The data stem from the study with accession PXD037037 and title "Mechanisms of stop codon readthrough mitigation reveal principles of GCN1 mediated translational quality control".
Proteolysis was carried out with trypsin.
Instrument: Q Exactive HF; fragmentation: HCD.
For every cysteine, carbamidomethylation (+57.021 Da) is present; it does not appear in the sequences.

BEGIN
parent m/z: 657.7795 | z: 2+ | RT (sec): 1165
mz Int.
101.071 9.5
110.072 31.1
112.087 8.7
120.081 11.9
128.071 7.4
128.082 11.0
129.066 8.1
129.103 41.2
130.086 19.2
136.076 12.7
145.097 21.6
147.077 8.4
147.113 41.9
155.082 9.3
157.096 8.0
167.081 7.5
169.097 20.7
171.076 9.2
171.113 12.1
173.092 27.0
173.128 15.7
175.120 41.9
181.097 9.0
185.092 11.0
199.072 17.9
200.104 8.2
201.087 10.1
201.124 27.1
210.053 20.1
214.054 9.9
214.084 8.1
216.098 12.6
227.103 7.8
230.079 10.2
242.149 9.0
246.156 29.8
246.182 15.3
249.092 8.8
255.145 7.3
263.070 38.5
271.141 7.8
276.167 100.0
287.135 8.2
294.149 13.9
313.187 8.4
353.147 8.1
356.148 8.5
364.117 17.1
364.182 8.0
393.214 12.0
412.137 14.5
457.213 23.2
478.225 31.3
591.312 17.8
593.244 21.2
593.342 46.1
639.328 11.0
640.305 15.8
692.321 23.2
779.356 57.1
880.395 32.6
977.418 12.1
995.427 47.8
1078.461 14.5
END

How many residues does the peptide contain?
12 amino acid residues.

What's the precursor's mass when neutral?
M = (m/z − 1.00728) × 2 = 1313.544 Da.

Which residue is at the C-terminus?
Arginine, i.e. R.

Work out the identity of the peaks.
{"y_1": 175.120, "y_2": 276.167, "y_4": 478.225, "y_6": 692.321, "y_7": 779.356, "y_8": 880.395, "y_9": 995.427, "b_2": 173.092, "y_9-18": 977.418, "y_10-64": 1078.461, "b_2-18": 155.082, "a_2": 145.097, "internal-TM[Oxidation]D": 364.117, "imm(R-17)": 112.087}

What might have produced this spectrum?
1. ATM[Oxidation]DTSVDSDTR	99%